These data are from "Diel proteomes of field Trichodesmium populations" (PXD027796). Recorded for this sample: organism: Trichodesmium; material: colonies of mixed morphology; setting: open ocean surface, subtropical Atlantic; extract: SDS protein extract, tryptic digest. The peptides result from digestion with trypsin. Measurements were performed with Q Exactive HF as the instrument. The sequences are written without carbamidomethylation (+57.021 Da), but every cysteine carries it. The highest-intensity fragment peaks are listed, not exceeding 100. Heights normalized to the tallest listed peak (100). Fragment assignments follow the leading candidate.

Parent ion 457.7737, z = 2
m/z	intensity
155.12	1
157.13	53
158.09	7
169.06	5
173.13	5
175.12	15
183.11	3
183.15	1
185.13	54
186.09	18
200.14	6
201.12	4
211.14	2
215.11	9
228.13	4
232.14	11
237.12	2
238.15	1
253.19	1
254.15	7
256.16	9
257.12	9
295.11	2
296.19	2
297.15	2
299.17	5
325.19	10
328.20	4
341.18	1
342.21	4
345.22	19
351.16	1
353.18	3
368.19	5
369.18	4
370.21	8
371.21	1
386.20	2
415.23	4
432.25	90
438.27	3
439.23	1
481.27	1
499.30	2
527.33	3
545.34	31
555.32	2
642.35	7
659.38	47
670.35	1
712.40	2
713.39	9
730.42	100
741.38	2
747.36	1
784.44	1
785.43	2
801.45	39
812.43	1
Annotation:
  175.12 y1 +R
  232.14 y2 +G
  345.22 y3 +I
  432.25 y4 +S
  545.34 y5 +I
  659.38 y6 +N
  730.42 y7 +A
  801.45 y8 +A
  185.13 b2 +LA
  256.16 b3 +A
  370.21 b4 +N
  158.09 y1-NH3
  215.11 y2-NH3
  328.20 y3-NH3
  415.23 y4-NH3
  527.33 y5-H2O
  642.35 y6-NH3
  713.39 y7-NH3
  238.15 b3-H2O
  353.18 b4-NH3
  157.13 a2
  342.21 a4
  173.13 int. IS-CO
  183.11 int. IS-H2O
  186.09 int. AN
  200.14 int. NI-CO
  201.12 int. IS
  228.13 int. NI
  257.12 int. AAN
  299.17 int. ANI
  386.20 int. ANIS
ID: LAANISIGR (firm)
Formula: C39H71N13O12; Calculated monoisotopic mass: 913.5345 Da; Intensity explained: 90%; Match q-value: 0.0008; Residues whose order the peaks leave open: none